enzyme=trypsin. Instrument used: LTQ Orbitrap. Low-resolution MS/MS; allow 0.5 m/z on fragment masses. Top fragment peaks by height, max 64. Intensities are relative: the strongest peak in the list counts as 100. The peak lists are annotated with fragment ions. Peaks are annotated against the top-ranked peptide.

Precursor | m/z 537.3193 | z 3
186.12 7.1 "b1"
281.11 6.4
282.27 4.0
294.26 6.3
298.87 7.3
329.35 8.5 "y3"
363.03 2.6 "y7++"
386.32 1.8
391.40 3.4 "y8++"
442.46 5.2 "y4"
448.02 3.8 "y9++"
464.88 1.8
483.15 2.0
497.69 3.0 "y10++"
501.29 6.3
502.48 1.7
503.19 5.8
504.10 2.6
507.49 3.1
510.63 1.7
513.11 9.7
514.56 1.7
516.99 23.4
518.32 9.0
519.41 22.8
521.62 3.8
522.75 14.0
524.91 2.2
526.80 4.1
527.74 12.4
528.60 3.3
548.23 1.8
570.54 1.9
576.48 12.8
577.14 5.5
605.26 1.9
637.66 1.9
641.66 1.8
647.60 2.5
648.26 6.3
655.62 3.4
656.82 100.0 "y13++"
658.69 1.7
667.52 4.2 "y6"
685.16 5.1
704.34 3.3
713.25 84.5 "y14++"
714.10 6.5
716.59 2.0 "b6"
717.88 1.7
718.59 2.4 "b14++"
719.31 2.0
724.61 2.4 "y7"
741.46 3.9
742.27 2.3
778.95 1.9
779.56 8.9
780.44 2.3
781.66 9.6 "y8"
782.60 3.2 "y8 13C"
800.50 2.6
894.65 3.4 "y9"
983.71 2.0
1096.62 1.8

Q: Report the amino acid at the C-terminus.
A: Arginine (R).

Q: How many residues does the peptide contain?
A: It contains 15 residues.

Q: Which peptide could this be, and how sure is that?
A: (cam)-KLC(cam)GTVLGGPKLPGR [probable]; K(cam)LC(cam)GTVLGGPKLPGR [outside chance]

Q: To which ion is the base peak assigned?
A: m/z 656.82 = y13++; the last 13 residues (CGTVLGGPKLPGR), charge 2+.

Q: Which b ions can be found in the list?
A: b1, b6 and b14.